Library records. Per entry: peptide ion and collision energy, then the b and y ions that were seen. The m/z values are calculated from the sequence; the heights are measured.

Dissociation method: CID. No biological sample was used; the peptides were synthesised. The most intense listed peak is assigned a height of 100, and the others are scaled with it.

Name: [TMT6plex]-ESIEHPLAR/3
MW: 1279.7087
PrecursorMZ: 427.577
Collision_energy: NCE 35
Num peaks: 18
175.1190 10 y1
228.6501 19 y4 2+
246.1561 4 y2
297.1795 15 y5 2+
359.2401 10 y3
361.7008 5 y6 2+
413.2188 98 b5 2+
418.2429 11 y7 2+
446.2448 4 b2
456.2929 100 y4
461.7452 4 b6 2+
518.2872 4 b7 2+
553.8058 8 b8 2+
559.3289 11 b3
593.3518 6 y5
688.3715 44 b4
722.3944 1 y6
825.4304 7 b5

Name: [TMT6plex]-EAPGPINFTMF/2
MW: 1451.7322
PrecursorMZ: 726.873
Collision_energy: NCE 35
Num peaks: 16
297.1267 15 y2
359.2128 25 b1
398.1744 15 y3
430.2499 100 b2
527.3027 15 b3
545.2429 25 y4
584.3242 25 b4
659.2858 35 y5
681.3769 30 b5
794.4610 70 b6
869.4226 10 y7
908.5039 45 b7
1023.4968 80 y9
1055.5723 40 b8
1094.5339 20 y10
1156.6200 35 b9

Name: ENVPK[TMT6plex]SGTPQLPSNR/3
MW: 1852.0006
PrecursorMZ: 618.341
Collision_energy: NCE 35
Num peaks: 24
237.1270 1 y4 2+
244.0928 1 b2
343.1612 2 b3
376.1939 5 y3
406.2247 10 y7 2+
442.7556 2 b6 2+
456.7485 2 y8 2+
471.2663 3 b7 2+
473.2467 23 y4
521.7902 7 b8 2+
570.3165 1 b9 2+
586.3307 100 y5
634.3458 1 b10 2+
690.8879 9 b11 2+
707.4042 1 y11 2+
714.3893 2 y6
755.9306 25 y12 2+
782.9302 1 b13 2+
805.4648 2 y13 2+
811.4421 20 y7
839.9517 3 b14 2+
969.5112 1 y9
1042.5730 3 b8
1056.5432 2 y10

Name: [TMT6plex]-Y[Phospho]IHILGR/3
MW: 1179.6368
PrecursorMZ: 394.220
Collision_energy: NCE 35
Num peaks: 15
173.1159 1 y3 2+
175.1190 5 y1
229.6579 2 y4 2+
232.1404 10 y2
298.1874 5 y5 2+
345.2245 69 y3
362.1750 100 b3 2+
418.7171 13 b4 2+
458.3085 59 y4
473.1999 4 b1
475.2591 5 b5 2+
503.7699 6 b6 2+
586.2839 6 b2
595.3674 2 y5
723.3428 14 b3

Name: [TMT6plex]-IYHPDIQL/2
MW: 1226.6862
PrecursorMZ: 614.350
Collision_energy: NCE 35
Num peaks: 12
260.1605 4 y2
343.2543 3 b1
373.2445 3 y3
428.2318 47 b5 2+
484.7738 39 b6 2+
506.3176 7 b2
548.8030 100 b7 2+
585.3243 34 y5
643.3765 55 b3
722.3832 2 y6
855.4562 13 b5
968.5403 22 b6

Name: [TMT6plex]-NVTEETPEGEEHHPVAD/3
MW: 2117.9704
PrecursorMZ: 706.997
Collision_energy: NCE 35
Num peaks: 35
338.1641 1 y6 2+
344.2131 4 b1
401.2031 16 y4
402.6854 8 y7 2+
443.2816 14 b2
495.7174 10 y9 2+
538.2620 5 y5
544.3292 16 b3
560.2387 2 y10 2+
608.7651 100 y11 2+
659.2889 16 y12 2+
673.3718 29 b4
675.3209 17 y6
723.8102 2 y13 2+
788.3315 4 y14 2+
791.3652 18 b12 2+
802.4144 51 b5
804.3635 14 y7
838.8553 1 y15 2+
859.8946 30 b13 2+
888.3896 2 y16 2+
903.4621 73 b6
908.4210 3 b14 2+
933.4061 2 y8
957.9552 2 b15 2+
990.4276 14 y9
993.4738 3 b16 2+
1119.4701 4 y10
1129.5575 5 b8
1186.5789 1 b9
1216.5229 21 y11
1315.6215 1 b10
1317.5706 1 y12
1444.6641 1 b11
1446.6132 1 y13

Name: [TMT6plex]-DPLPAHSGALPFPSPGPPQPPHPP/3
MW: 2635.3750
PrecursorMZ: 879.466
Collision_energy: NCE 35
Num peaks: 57
345.1971 13 b1
350.1823 1 y3
430.7450 6 b6 2+
433.7296 6 y8 2+
442.2499 1 b2
462.2403 1 y9 2+
474.2610 10 b7 2+
502.7718 16 b8 2+
510.7667 23 y10 2+
538.2903 100 b9 2+
544.2878 12 y5
554.2827 4 y11 2+
555.3340 11 b3
594.8323 93 b10 2+
602.8091 20 y12 2+
643.3588 7 b11 2+
652.3867 2 b4
672.3464 6 y6
676.3433 8 y13 2+
716.8929 65 b12 2+
723.4238 17 b5
724.8697 54 y14 2+
765.4193 5 b13 2+
769.3992 24 y7
781.4117 22 y15 2+
808.9354 42 b14 2+
816.9303 5 y16 2+
845.4410 17 y17 2+
857.4617 17 b15 2+
860.4828 14 b6
866.4519 8 y8
885.9725 1 b16 2+
888.9570 2 y18 2+
923.4734 6 y9
947.5148 3 b7
957.4865 2 y19 2+
983.0252 2 b18 2+
993.0051 4 y20 2+
1004.5363 2 b8
1020.5261 32 y10
1041.5314 4 y21 2+
1047.0546 19 b19 2+
1075.5734 7 b9
1095.5809 3 b20 2+
1098.0735 2 y22 2+
1107.5582 7 y11
1144.1073 3 b21 2+
1146.5999 15 y23 2+
1188.6575 45 b10
1204.6110 53 y12
1212.6367 16 b22 2+
1261.1631 2 b23 2+
1351.6793 3 y13
1432.7786 6 b12
1448.7321 50 y14
1561.8162 2 y15
1616.8634 1 b14

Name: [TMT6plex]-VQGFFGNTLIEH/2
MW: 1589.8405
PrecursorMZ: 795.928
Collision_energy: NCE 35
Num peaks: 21
285.1194 13 y2
329.2386 7 b1
398.2034 14 y3
457.2972 10 b2
511.2875 7 y4
514.3187 5 b3
612.3351 6 y5
661.3871 23 b4
726.3781 2 y6
783.3995 5 y7
808.4555 19 b5
865.4769 10 b6
930.4680 4 y8
979.5199 18 b7
1077.5364 1 y9
1080.5675 32 b8
1134.5579 7 y10
1193.6516 66 b9
1262.6165 4 y11
1306.7357 100 b10
1435.7783 95 b11

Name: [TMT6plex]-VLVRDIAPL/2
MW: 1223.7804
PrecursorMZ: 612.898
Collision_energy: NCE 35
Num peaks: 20
229.1547 48 y2
300.1918 5 y3
329.2386 27 b1
349.2498 11 b4 2+
406.7632 97 b5 2+
413.2758 2 y4
442.3227 22 b2
448.7818 2 y8 2+
463.3052 34 b6 2+
498.8238 100 b7 2+
528.3028 9 y5
541.3911 27 b3
547.3502 37 b8 2+
684.4039 12 y6
697.4922 8 b4
783.4723 21 y7
812.5192 21 b5
896.5564 49 y8
925.6032 12 b6
996.6403 64 b7

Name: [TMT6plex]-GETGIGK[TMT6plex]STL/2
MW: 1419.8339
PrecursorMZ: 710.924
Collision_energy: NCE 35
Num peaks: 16
287.1917 7 b1
367.7341 1 y5 2+
416.2343 58 b2
517.2819 18 b3
551.3370 100 b7 2+
574.3034 33 b4
594.8531 54 b8 2+
645.3769 97 b9 2+
677.4395 24 y4
687.3875 60 b5
734.4610 65 y5
744.4089 11 b6
847.5450 25 y6
904.5665 38 y7
1005.6142 82 y8
1134.6567 14 y9